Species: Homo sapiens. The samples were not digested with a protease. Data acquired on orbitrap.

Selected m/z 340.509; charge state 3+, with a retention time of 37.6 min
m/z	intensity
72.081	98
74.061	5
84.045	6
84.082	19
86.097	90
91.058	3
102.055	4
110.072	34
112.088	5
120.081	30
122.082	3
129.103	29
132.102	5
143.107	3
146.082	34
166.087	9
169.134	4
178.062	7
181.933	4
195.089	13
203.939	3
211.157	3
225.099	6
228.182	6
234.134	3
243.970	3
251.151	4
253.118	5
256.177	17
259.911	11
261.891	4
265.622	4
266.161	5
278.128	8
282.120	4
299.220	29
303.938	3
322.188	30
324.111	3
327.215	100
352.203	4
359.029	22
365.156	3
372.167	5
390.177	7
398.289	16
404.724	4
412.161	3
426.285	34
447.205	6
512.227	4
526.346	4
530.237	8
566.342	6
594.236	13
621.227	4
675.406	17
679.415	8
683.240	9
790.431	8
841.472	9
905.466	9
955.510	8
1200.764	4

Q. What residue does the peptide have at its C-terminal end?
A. Phenylalanine (F)

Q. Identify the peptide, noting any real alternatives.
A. RVAVM[Oxidation]GHSF
Assignment confidence: 0.99

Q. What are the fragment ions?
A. 327.215 b(3) | 72.081 imm. V | 426.285 b(4) | 110.072 imm. H | 120.081 imm. F | 299.220 a(3) | 256.177 b(2) | 398.289 a(4) | 195.089 GH internal | 594.236 y(5) | 166.087 y(1) | 790.431 b(8)-CH4SO | 530.237 y(5)-CH4SO | 390.177 y(3) | 225.099 HS internal | 228.182 a(2) | 566.342 b(6)-CH4SO | 447.205 y(4) | 372.167 y(3)-H2O | 253.118 y(2) | 112.088 imm. R-NH3 | 282.120 GHS internal

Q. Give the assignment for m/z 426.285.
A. The ion at m/z 426.285 is b(4), corresponding to the first 4 residues (RVAV), charge 1+.

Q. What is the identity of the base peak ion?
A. m/z 327.215, ion b(3), the first 3 residues (RVA), charge 1+.